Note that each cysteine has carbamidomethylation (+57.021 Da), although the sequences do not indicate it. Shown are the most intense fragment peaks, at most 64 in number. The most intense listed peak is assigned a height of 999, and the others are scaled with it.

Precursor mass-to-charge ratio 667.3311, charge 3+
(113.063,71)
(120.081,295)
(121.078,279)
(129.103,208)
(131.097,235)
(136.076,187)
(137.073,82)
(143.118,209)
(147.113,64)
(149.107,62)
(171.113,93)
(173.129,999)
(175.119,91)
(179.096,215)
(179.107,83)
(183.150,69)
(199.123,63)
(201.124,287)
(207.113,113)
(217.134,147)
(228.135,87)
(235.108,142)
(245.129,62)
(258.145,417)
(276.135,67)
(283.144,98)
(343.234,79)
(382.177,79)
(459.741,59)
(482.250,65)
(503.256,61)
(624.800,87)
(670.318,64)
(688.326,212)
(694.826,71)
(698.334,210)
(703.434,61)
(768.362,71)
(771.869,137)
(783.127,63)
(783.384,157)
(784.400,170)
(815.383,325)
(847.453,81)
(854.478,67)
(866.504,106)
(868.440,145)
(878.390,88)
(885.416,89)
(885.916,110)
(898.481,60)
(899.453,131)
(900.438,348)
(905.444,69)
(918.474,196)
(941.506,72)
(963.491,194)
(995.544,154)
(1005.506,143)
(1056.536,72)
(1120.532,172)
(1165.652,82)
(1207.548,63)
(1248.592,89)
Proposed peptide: SLGLSFFQDSPM(+15.99)EEKLR
How sure: 99%
Mods: oxidation on M12 | Formula: C88H138N22O29S | Calculated monoisotopic mass: 1998.9721 Da | Precursor error: -0.3 ppm | Matched intensity: 56% | Bond coverage: 10 of 16 | Order not fixed by the main ion series: S1-L2, P11-L16
Interpreted peaks:
immonium F	120.081
internal LG-CO	143.118
internal LG	171.113
a2	173.129
y1	175.119
b2	201.124
internal SF-CO	207.113
internal SF	235.108
b3	258.145
internal FQ	276.135
internal SFF	382.177
y7^2	459.741
y8^2	503.256
y10^2	624.800
y11^2	698.334
y12^2	771.869
y13-CH4SO^2	783.384
y13^2	815.383
y7-CH4SO	854.478
y15-CH4SO^2	868.440
y15^2	900.438
y7	918.474
y8-CH4SO	941.506
y8	1005.506
y9-CH4SO	1056.536
y9	1120.532
y10	1248.592

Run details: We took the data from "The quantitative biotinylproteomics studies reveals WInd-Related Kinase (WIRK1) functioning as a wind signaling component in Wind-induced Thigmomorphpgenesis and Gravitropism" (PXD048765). organism=Arabidopsis thaliana. Recorded for this sample: material: aerial parts; treatment: wind 4 m/s for 5 min; genotype: MKK2-TurboID transgenic. Acquired on Orbitrap Fusion Lumos.